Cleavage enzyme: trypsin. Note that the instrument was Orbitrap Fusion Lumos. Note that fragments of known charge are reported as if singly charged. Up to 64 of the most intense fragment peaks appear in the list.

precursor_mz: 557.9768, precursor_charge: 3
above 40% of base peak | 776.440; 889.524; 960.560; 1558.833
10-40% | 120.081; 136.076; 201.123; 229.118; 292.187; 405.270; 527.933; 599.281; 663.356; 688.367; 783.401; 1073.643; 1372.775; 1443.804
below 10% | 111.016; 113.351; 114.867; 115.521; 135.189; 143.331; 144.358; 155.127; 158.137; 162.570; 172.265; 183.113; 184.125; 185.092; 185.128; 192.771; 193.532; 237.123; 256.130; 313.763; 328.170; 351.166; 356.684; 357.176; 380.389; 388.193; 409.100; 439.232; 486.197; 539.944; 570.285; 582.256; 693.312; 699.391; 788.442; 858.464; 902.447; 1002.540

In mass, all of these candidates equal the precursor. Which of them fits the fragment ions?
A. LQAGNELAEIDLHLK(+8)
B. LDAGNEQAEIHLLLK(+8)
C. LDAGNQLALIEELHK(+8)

Answer: C

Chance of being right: 99%
Annotation: y1 (155.127), internal-LA (185.128), a2 (201.123), b2 (229.118), y2 (292.187), b4 (357.176), y3 (405.270), b6-NH3 (582.256), b6 (599.281), y5 (663.356), y6 (776.440), b8 (783.401), y7 (889.524), y8 (960.560), y9 (1073.643), y12 (1372.775), y13 (1443.804), y14 (1558.833)